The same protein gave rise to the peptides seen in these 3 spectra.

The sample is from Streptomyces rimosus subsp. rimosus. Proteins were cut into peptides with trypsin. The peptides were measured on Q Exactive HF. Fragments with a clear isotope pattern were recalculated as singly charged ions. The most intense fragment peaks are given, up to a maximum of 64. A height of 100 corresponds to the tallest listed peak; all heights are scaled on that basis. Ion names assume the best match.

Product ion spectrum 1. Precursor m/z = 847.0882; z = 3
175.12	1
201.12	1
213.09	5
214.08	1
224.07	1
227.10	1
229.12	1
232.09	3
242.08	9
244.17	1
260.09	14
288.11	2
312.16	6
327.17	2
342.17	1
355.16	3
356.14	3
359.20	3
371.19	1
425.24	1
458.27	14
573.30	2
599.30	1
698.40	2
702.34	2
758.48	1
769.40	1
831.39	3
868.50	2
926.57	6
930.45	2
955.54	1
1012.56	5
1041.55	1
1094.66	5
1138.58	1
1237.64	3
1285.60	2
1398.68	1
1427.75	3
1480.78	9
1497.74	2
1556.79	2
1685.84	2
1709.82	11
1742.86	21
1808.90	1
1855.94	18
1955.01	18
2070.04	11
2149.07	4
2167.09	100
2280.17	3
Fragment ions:
175.12	y1
201.12	int(SL)
213.09	int(PD)
229.12	int(EV)
232.09	a3
242.08	b3-H2O
260.09	b3
312.16	int(PDV)
342.17	y3-NH3
355.16	b4-H2O
359.20	y3
425.24	int(LPDV)
458.27	y4
573.30	y5
702.34	y6
831.39	y7
930.45	y8
1427.75	y12
1556.79	y13
1685.84	y14
1742.86	y15
1855.94	y16
1955.01	y17
2070.04	y18
2149.07	y19-H2O
2167.09	y19
2280.17	y20
Top candidate: DGSLPDVIGEELREVVEEDVPSR - 99%

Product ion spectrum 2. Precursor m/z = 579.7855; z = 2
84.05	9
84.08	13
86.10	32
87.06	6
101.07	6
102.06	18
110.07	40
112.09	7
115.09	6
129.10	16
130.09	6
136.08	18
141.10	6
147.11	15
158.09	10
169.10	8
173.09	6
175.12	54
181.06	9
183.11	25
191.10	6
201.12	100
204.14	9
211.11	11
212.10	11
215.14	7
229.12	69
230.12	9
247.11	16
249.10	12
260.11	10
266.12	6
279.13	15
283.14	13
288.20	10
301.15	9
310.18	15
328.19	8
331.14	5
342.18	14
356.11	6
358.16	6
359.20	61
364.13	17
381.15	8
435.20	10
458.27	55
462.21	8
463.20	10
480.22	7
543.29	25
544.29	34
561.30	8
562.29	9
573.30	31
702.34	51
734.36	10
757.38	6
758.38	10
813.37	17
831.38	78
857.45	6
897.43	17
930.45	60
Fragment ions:
84.05	Imm-E-H2O
102.06	a1
112.09	Imm-R-NH3
158.09	y1-NH3
175.12	y1
201.12	a2
211.11	b2-H2O
229.12	b2
310.18	b3-H2O
328.19	b3
342.18	y3-NH3
358.16	int(VEE)
359.20	y3
458.27	y4
573.30	y5
702.34	y6
813.37	y7-H2O
831.38	y7
930.45	y8
Top candidate: EVVEEDVPSR - 99%

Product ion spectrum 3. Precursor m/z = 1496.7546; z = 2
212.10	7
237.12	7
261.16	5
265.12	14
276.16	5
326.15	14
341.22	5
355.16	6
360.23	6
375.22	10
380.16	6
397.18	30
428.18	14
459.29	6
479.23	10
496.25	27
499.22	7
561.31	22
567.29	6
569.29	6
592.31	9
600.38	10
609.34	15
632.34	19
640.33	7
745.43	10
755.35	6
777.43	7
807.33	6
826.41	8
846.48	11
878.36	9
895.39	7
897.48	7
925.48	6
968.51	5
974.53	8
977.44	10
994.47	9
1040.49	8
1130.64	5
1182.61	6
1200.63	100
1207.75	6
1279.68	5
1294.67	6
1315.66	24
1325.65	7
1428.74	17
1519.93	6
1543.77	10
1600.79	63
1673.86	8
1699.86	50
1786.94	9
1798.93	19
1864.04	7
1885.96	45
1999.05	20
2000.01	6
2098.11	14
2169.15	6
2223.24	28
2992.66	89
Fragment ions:
212.10	int(PN)
237.12	a2
265.12	b2
276.16	y2
326.15	int(PNN)
355.16	int(PEQ)
375.22	y3
397.18	int(APNN)
428.18	b3
496.25	int(PNNAV)
499.22	b4
561.31	y4
569.29	int(PEQTL)
609.34	int(PNNAVL)
632.34	y5
640.33	int(PEQTLA)
745.43	y6
807.33	b7-NH3
846.48	y7
878.36	b8-NH3
895.39	b8
974.53	y8
977.44	b9-NH3
994.47	b9
1182.61	y10-H2O
1200.63	y10
1315.66	y11
1428.74	y12
1543.77	y13
1600.79	y14
1699.86	y15
1798.93	y16
1885.96	y17
1999.05	y18
2098.11	y19
2169.15	y20
Top candidate: TYYAPNNAVLSVVGDIDPEQTLAWVEK - 99%

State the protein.
Protease 3 (ptrA1, A0ABY3YYB7).

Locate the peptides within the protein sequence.
TYYAPNNAVLSVVGDIDPEQTLAWVEK (197-223), DGSLPDVIGEELREVVEEDVPSR (239-261), EVVEEDVPSR (252-261).

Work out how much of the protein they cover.
The peptides cover 50 of the 447 residues, i.e. 11%.